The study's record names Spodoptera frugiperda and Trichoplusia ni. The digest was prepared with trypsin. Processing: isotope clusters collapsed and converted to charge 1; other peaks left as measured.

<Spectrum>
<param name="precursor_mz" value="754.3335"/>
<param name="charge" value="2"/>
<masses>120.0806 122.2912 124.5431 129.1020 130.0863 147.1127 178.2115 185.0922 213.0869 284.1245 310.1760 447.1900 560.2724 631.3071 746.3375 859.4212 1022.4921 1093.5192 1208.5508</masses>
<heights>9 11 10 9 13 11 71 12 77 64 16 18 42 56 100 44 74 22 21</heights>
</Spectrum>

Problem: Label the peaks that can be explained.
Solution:
129.1020,y1-H2O
130.0863,y1-NH3
147.1127,y1
185.0922,internal-DP-CO
213.0869,internal-DP
284.1245,internal-PDA
310.1760,y2
447.1900,internal-PDAY
560.2724,y4
631.3071,y5
746.3375,y6
859.4212,y7
1022.4921,y8
1093.5192,y9
1208.5508,y10

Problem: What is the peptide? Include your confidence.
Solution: SDPDAYIN[Deamidated]ASYYK
Confidence in the match: 0.99

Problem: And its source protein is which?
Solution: Tyrosine-protein phosphatase non-receptor type 23-like (LOC113493135, A0A7E5VEN6, Trichoplusia ni), residues 1502 to 1514 (other genes whose proteins hold it: 1).

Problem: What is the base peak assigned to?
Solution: The peak at m/z 746.3375 is assigned to y6, which represents the last 6 residues (NASYYK), charge 1+.

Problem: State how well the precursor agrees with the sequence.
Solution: The m/z calculates to 754.3330, so the error is +0.7 ppm.